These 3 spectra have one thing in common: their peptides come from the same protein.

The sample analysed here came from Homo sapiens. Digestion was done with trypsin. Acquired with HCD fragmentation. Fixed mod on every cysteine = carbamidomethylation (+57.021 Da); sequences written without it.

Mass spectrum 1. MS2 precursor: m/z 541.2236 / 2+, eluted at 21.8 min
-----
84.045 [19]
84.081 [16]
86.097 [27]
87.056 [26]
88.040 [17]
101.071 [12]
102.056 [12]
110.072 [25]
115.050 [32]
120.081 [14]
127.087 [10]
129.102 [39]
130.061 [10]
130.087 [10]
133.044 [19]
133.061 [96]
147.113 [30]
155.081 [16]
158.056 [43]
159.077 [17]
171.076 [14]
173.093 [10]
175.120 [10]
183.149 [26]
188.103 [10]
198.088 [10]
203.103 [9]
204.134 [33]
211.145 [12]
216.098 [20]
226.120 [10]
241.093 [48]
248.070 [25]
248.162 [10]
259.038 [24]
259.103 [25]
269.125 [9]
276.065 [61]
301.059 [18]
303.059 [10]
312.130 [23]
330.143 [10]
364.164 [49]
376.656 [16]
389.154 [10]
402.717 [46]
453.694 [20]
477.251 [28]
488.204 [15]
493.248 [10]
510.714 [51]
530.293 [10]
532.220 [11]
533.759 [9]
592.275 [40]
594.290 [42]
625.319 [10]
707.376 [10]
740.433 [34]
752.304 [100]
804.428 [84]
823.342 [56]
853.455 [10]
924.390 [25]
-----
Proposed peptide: (carb)-NTACDICGK [secure, 99%]
Fragment ions: 84.081: immonium K-NH3; 86.097: immonium L/I; 87.056: immonium N; 88.040: immonium D; 129.102: y1-H2O; 130.061: a1; 130.087: y1-NH3; 133.044: immonium C(cam); 147.113: y1; 158.056: b1; 204.134: y2; 241.093: b2-H2O; 259.103: b2; 312.130: b3-H2O; 330.143: b3; 364.164: y3; 376.656: y6 2+; 453.694: y8-H2O 2+; 477.251: y4; 532.220: precursor-H2O 2+; 592.275: y5; 752.304: y6; 823.342: y7; 924.390: y8

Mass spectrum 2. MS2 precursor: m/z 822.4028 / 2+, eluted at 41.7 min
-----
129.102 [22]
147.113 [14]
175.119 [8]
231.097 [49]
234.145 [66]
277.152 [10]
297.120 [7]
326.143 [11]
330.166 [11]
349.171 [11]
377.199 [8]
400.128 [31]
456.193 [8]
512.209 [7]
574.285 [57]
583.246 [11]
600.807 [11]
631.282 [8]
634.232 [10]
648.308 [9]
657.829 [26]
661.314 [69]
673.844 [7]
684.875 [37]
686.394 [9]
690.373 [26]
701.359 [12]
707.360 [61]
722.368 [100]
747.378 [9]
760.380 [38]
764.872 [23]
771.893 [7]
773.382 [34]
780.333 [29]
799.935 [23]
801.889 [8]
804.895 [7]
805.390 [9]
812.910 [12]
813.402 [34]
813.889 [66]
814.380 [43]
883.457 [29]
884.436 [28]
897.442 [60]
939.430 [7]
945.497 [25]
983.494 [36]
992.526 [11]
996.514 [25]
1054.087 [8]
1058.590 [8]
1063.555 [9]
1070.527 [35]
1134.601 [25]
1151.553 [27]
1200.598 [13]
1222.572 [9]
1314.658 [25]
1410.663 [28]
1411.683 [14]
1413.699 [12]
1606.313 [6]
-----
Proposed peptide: TEVNGFVHVSPQDSK [secure, 99%]
Fragment ions: 129.102: y1-H2O; 147.113: y1; 231.097: b2; 234.145: y2; 330.166: b3; 349.171: y3; 574.285: y5; 600.807: y11 2+; 631.282: b6-NH3; 648.308: b6; 657.829: y12 2+; 661.314: y6; 707.360: y13 2+; 747.378: b7; 760.380: y7; 771.893: y14 2+; 813.402: precursor-H2O 2+; 813.889: precursor-NH3 2+; 884.436: b8; 897.442: y8; 983.494: b9; 996.514: y9; 1070.527: b10; 1200.598: y11; 1314.658: y12; 1410.663: b13; 1413.699: y13

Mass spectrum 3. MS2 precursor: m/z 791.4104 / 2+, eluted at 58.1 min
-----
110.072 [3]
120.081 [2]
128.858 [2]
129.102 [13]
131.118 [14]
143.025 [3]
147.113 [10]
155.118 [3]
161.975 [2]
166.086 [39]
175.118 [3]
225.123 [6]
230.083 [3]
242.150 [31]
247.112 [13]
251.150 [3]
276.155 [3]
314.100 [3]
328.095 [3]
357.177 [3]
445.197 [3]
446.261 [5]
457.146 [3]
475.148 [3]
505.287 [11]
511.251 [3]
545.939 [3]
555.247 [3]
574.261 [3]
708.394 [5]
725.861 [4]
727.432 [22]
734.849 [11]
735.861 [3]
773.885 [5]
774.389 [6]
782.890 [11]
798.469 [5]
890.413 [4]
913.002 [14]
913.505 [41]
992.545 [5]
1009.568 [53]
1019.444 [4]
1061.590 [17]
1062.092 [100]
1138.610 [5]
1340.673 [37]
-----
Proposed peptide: LQN(deam)SEPNAPLAGLEK [secure, 99%]
Fragment ions: 129.102: y1-H2O; 147.113: y1; 225.123: b2-NH3; 242.150: b2; 276.155: y2; 357.177: b3; 446.261: y4; 505.287: y10 2+; 725.861: y14-H2O 2+; 727.432: y7; 782.890: precursor-NH3 2+; 798.469: y8; 992.545: y10-NH3; 1009.568: y10; 1138.610: y11; 1340.673: y13

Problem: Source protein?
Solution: Sal-like protein 1 (SALL1, Q9NSC2).

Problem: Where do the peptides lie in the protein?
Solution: NTACDICGK (1000-1008), TEVNGFVHVSPQDSK (1087-1101), LQNSEPNAPLAGLEK (1285-1299).

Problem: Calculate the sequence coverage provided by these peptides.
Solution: Coverage 3% (39/1324 residues).